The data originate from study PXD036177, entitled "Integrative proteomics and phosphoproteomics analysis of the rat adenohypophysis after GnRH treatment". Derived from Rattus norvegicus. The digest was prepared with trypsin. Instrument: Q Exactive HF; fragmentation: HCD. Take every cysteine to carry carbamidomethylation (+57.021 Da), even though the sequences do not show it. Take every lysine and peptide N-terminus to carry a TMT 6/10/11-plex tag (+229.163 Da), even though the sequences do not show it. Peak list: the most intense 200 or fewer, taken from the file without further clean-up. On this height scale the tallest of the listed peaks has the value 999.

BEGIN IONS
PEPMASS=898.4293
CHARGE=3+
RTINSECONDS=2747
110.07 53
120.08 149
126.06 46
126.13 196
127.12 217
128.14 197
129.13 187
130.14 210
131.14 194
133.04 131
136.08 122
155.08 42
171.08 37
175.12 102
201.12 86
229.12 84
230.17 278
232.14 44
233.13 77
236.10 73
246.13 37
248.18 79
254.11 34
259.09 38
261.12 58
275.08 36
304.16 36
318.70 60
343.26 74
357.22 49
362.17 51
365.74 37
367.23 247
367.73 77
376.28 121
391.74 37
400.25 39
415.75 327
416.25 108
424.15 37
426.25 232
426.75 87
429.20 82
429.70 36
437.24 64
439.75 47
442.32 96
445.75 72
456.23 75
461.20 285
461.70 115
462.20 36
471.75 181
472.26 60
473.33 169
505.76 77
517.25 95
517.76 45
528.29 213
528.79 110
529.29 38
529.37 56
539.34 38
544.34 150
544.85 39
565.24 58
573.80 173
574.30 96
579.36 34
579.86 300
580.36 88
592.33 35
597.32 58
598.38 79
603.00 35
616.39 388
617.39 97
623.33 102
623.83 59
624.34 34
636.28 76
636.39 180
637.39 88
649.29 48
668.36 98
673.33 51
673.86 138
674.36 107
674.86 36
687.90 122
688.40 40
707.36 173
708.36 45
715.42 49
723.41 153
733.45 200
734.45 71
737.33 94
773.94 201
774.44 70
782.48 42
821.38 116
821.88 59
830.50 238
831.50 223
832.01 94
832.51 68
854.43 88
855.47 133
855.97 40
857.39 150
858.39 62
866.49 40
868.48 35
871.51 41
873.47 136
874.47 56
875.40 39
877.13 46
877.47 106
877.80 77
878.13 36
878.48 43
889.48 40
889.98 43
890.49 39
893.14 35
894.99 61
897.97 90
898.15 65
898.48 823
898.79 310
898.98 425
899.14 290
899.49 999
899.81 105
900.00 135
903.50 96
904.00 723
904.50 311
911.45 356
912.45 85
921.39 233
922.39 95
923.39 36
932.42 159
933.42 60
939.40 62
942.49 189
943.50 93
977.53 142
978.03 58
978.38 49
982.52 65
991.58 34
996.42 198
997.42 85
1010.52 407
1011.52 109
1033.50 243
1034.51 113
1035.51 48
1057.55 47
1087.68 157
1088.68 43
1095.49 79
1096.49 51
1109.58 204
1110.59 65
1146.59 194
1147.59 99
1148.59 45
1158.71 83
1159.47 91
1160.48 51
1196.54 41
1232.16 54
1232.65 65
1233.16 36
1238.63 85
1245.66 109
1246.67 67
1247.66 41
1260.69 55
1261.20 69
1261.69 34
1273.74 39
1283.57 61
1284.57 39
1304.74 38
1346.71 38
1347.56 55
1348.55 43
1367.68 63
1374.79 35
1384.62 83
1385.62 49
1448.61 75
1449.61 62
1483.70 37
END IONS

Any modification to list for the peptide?
Yes, it is modified: oxidation on W15 and oxidation on M19.

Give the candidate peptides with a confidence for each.
LVSSPCCIVTSTYGW[Oxidation]TANM[Oxidation]ER
Conf.: very likely, 90%

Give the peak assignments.
reporter ion 126.13
reporter ion 127.12
reporter ion 128.14
reporter ion 129.13
reporter ion 130.14
reporter ion 131.14
C(cam) immonium 133.04
Y immonium 136.08
y(1)+ 175.12
intact tag 230.17
y(2)+ 304.16
b(1)+ 343.26
b(2)+ 442.32
y(7)-H2O++ 461.20
y(7)-H2O++ M+1 461.70
y(7)-H2O++ M+2 462.20
y(4)+ 565.24
b(4)-H2O+ 598.38
b(4)+ 616.39
b(4)+ M+1 617.39
y(5)+ 636.28
y(6)-CH4SO+ 673.33
y(6)+ 737.33
b(6)-H2O+ 855.47
b(6)+ 873.47
b(6)+ M+1 874.47
y(7)-CH4SO+ 875.40
y(7)-H2O+ 921.39
y(7)-H2O+ M+1 922.39
y(8)-CH4SO+ 932.42
y(8)-CH4SO+ M+1 933.42
y(7)+ 939.40
y(8)+ 996.42
y(8)+ M+1 997.42
b(7)+ 1033.50
b(7)+ M+1 1034.51
b(7)+ M+2 1035.51
y(9)-CH4SO+ 1095.49
y(9)-CH4SO+ M+1 1096.49
b(8)+ 1146.59
b(8)+ M+1 1147.59
b(8)+ M+2 1148.59
b(9)+ 1245.66
b(9)+ M+1 1246.67
b(9)+ M+2 1247.66
y(11)-CH4SO+ 1283.57
y(11)-CH4SO+ M+1 1284.57
b(10)+ 1346.71
y(11)+ 1347.56
y(11)+ M+1 1348.55
y(12)-CH4SO+ 1384.62
y(12)-CH4SO+ M+1 1385.62
y(12)+ 1448.61
y(12)+ M+1 1449.61

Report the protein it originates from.
Heat shock protein HSP 90-beta (Hsp90ab1, P34058), residues 584 to 604; it is shared, with other genes numbering 1.